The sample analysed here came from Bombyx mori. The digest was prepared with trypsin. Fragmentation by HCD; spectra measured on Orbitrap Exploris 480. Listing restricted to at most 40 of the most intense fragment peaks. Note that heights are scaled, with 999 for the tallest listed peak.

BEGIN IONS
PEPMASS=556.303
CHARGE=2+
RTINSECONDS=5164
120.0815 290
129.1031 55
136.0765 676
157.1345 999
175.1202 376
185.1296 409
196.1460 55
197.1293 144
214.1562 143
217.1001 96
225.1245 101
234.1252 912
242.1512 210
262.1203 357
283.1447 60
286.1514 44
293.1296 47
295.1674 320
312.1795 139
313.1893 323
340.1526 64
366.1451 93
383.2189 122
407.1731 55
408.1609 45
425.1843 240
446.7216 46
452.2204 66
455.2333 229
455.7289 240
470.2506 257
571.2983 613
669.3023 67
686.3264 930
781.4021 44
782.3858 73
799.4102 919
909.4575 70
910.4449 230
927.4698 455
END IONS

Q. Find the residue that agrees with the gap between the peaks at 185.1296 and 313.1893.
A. It works out to 128.0597, which fits glutamine (Q) (residue mass 128.0586).

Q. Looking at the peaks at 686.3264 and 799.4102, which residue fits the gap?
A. Gap of 113.0838 observed, consistent with residue mass 113.0841 for leucine or isoleucine (L/I).

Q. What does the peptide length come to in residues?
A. Residue count: 10.

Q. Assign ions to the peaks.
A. 157.1345 = a_2; 175.1202 = y_1; 185.1296 = b_2; 214.1562 = int. LQ-28; 242.1512 = int. LQ; 286.1514 = y_5^2; 312.1795 = y_2; 313.1893 = b_3; 383.2189 = y_3; 455.2333 = y_8-18^2; 455.7289 = y_8-17^2; 470.2506 = y_4; 571.2983 = y_5; 669.3023 = y_6-17; 686.3264 = y_6; 781.4021 = y_7-18; 782.3858 = y_7-17; 799.4102 = y_7; 909.4575 = y_8-18; 910.4449 = y_8-17; 927.4698 = y_8

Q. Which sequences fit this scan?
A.
* ALQLDTSAHR 0.90

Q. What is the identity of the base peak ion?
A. Ion a_2 is the peak at m/z 157.1345: the first 2 residues (AL), charge 1+, minus CO.